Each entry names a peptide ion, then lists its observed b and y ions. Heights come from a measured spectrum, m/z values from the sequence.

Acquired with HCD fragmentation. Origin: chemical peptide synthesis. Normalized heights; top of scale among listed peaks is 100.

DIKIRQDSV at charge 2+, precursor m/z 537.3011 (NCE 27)
[118.086,4] "y1"
[205.118,7] "y2"
[229.118,9] "b2"
[423.246,73] "y7(2+)"
[435.246,20] "b7(2+)"
[470.297,6] "b4"
[478.762,16] "b8(2+)"
[479.788,100] "y8(2+)"
[604.305,23] "y5"
[626.398,5] "b5"
[717.389,50] "y6"
[845.484,41] "y7"
[869.484,6] "b7"

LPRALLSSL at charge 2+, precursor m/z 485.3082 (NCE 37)
[132.102,97] "y1"
[211.144,2] "b2"
[219.134,81] "y2"
[219.645,3] "b4(2+)"
[276.187,3] "b5(2+)"
[306.166,2] "y3"
[367.245,17] "b3"
[438.282,30] "b4"
[551.366,100] "b5"
[664.450,66] "b6"
[751.482,43] "b7"
[759.472,6] "y7"
[838.515,30] "b8"
[856.525,36] "y8"

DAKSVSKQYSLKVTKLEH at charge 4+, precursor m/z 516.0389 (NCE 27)
[156.077,89] "y1"
[187.071,20] "b2"
[285.119,5] "y2"
[314.177,11] "y5(2+)"
[315.166,4] "b3"
[363.711,23] "y6(2+)"
[398.203,11] "y3"
[402.198,6] "b4"
[422.730,17] "b8(2+)"
[427.758,9] "y7(2+)"
[449.254,21] "y11(3+)"
[478.937,17] "b13(3+)"
[491.952,11] "y12(3+)"
[501.267,21] "b5"
[504.261,13] "b9(2+)"
[512.619,5] "b14(3+)"
[520.963,16] "y13(3+)"
[526.298,11] "y4"
[527.816,31] "y9(2+)"
[547.777,5] "b10(2+)"
[553.986,9] "y14(3+)"
[555.317,15] "b15(3+)"
[582.996,76] "y15(3+)"
[588.299,20] "b6"
[604.320,8] "b11(2+)"
[609.348,100] "y10(2+)"
[625.695,59] "y16(3+)"
[627.346,34] "y5"
[636.026,17] "b17(3+)"
[668.367,19] "b12(2+)"
[673.377,44] "y11(2+)"
[716.394,32] "b7"
[726.414,18] "y6"
[737.425,5] "y12(2+)"
[780.941,5] "y13(2+)"

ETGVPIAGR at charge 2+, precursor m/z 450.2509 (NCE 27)
[175.119,1] "y1"
[231.098,3] "b2"
[232.140,1] "y2"
[257.161,18] "y5(2+)"
[288.119,9] "b3"
[303.178,5] "y3"
[306.695,1] "y6(2+)"
[387.187,3] "b4"
[416.262,2] "y4"
[513.314,100] "y5"
[612.383,1] "y6"
[669.404,13] "y7"
[770.452,1] "y8"

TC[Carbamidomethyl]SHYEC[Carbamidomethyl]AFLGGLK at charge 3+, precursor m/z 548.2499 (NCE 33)
[147.113,34] "y1"
[243.592,1] "b4(2+)"
[244.166,4] "y5(2+)"
[260.197,12] "y2"
[262.086,17] "b2"
[317.218,17] "y3"
[317.700,4] "y6(2+)"
[325.124,5] "b5(2+)"
[349.118,2] "b3"
[353.218,1] "y7(2+)"
[374.240,100] "y4"
[389.645,13] "b6(2+)"
[433.234,3] "y8(2+)"
[469.660,15] "b7(2+)"
[486.177,20] "b4"
[487.324,83] "y5"
[505.179,5] "b8(2+)"
[578.713,1] "b9(2+)"
[634.392,69] "y6"
[647.816,17] "y11(2+)"
[649.240,16] "b5"
[691.332,23] "y12(2+)"
[705.429,34] "y7"
[771.347,25] "y13(2+)"
[778.282,19] "b6"
[865.460,21] "y8"
[938.313,10] "b7"
[994.503,13] "y9"
[1009.350,16] "b8"
[1156.419,5] "b9"
[1157.566,16] "y10"
[1294.625,1] "y11"

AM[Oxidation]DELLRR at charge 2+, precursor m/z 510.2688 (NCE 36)
[175.119,59] "y1"
[219.080,6] "b2"
[279.198,22] "y4(2+)"
[331.220,4] "y2"
[334.107,5] "b3"
[343.719,100] "y5(2+)"
[401.233,25] "y6(2+)"
[444.304,7] "y3"
[463.149,1] "b4"
[474.750,3] "y7(2+)"
[557.388,7] "y4"
[576.233,1] "b5"
[686.431,5] "y5"
[801.458,8] "y6"
[845.419,1] "b7"

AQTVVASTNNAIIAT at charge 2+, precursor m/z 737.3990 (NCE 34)
[120.066,39] "y1"
[191.103,33] "y2"
[200.103,100] "b2"
[301.151,69] "b3"
[304.187,7] "y3"
[400.219,27] "b4"
[499.287,18] "b5"
[570.325,10] "b6"
[657.357,6] "b7"
[758.404,8] "b8"
[872.447,7] "b9"
[986.490,9] "b10"
[1057.527,29] "b11"
[1170.611,7] "b12"

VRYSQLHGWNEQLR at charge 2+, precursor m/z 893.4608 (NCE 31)
[175.119,60] "y1"
[256.177,18] "b2"
[288.203,10] "y2"
[416.262,38] "y3"
[471.251,3] "b8(2+)"
[506.272,6] "b4"
[545.304,6] "y4"
[621.312,7] "b10(2+)"
[634.331,9] "b5"
[659.347,9] "y5"
[684.344,5] "y11(2+)"
[685.834,13] "b11(2+)"
[747.415,19] "b6"
[749.863,37] "b12(2+)"
[765.876,10] "y12(2+)"
[806.405,22] "b13(2+)"
[843.927,6] "y13(2+)"
[845.426,9] "y6"
[884.474,100] "b7"
[902.448,45] "y7"
[941.495,7] "b8"
[1039.507,43] "y8"
[1127.574,7] "b9"
[1152.591,20] "y9"
[1241.617,6] "b10"
[1280.649,6] "y10"
[1367.682,9] "y11"
[1370.660,20] "b11"
[1498.719,7] "b12"
[1530.745,30] "y12"
[1611.803,20] "b13"